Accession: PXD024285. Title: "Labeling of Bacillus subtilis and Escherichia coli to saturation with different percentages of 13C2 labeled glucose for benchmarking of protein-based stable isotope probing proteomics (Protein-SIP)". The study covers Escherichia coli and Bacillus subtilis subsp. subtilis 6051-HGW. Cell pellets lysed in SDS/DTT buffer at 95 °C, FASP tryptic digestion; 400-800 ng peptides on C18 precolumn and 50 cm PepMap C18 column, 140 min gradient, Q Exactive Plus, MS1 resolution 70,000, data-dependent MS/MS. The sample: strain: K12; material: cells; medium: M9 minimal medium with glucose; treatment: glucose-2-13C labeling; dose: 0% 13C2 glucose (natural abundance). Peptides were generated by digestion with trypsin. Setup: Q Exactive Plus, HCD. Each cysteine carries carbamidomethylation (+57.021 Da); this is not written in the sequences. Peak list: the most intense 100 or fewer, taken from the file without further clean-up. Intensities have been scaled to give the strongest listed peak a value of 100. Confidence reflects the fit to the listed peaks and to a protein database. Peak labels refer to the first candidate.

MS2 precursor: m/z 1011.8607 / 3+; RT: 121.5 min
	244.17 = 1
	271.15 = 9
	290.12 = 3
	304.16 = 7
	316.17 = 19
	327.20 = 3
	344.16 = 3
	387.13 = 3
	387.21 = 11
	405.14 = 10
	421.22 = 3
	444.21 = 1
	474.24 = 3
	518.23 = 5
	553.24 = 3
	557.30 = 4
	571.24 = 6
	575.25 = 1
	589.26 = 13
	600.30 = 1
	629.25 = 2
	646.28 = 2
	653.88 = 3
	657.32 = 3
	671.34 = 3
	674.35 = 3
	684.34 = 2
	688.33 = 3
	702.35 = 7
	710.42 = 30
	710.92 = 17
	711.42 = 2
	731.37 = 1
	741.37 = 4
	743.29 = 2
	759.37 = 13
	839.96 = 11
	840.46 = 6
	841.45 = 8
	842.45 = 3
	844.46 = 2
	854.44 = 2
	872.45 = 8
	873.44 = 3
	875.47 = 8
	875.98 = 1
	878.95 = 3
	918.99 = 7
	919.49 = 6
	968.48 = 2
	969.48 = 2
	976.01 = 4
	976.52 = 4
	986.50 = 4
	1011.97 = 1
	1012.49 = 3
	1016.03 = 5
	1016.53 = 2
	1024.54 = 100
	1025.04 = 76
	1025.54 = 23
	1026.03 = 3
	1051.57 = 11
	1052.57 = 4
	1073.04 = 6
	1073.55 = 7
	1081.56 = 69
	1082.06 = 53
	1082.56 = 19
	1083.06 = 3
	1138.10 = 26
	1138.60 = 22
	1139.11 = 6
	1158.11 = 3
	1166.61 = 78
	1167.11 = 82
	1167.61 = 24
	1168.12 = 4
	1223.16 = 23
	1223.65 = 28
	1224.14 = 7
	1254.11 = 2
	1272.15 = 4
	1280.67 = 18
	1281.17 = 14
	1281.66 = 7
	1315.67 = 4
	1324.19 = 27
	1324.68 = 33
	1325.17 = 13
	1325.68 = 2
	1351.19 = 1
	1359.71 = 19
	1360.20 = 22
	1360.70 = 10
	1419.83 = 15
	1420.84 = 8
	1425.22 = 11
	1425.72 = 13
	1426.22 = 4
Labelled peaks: 304.16 = y2+ +ER, 841.45 = y7+, 421.22 = y7++, 1051.57 = y9+ +PL, 653.88 = y11++ +RV, 1419.83 = y12+ +I, 710.42 = y12++, 839.96 = y15++ +GSD, 875.47 = y16++ +A, 918.99 = y17++ +S, 976.01 = y18++ +N, 1024.54 = y19++ +P, 1081.56 = y20++ +N, 1138.10 = y21++ +L, 1166.61 = y22++ +G, 1223.16 = y23++ +L, 1280.67 = y24++ +D, 1324.19 = y25++ +S, 1359.71 = y26++ +A, 1425.22 = y27++ +M, 316.17 = b3+ +AIM, 387.21 = b4+ +A, 474.24 = b5+ +S, 589.26 = b6+ +D, 702.35 = b7+ +L, 759.37 = b8+ +G, 872.45 = b9+ +L, 986.50 = b10+ +N, 1016.03 = y19-NH3++, 1073.04 = y20-NH3++, 1158.11 = y22-NH3++, 1272.15 = y24-NH3++, 1315.67 = y25-NH3++, 1351.19 = y26-NH3++, 684.34 = b7-H2O+, 741.37 = b8-H2O+, 854.44 = b9-H2O+, 968.48 = b10-H2O+, 674.35 = a7+, 844.46 = a9+, 290.12 = internal-MAS, 405.14 = internal-MASD, 710.92 = y12++ iso1, 711.42 = y12++ iso2, 840.46 = y15++ iso1, 842.45 = y7+ iso1, 919.49 = y17++ iso1, 976.52 = y18++ iso1, 1016.53 = y19-NH3++ iso1, 1025.04 = y19++ iso1, 1025.54 = y19++ iso2, 1026.03 = y19++ iso3, 1052.57 = y9+ iso1, 1073.55 = y20-NH3++ iso1, 1082.06 = y20++ iso1, 1082.56 = y20++ iso2, 1083.06 = y20++ iso3, 1138.60 = y21++ iso1, 1139.11 = y21++ iso2, 1167.11 = y22++ iso1, 1167.61 = y22++ iso2, 1168.12 = y22++ iso3, 1223.65 = y23++ iso1, 1224.14 = y23++ iso2, 1281.17 = y24++ iso1, 1281.66 = y24++ iso2, 1324.68 = y25++ iso1, 1360.20 = y26++ iso1, 1360.70 = y26++ iso2, 1420.84 = y12+ iso1, 1425.72 = y27++ iso1, 1426.22 = y27++ iso2
Putative peptide: AIMASDLGLNPNSAGSDIRVPLPPLTEER [firm]
Modified residues: none
Chemical formula: C130H217N37O44S
Theoretical neutral mass: 3032.5601 Da
Intensity explained: 93%
Protein: Ribosome-recycling factor (frr, P0A807)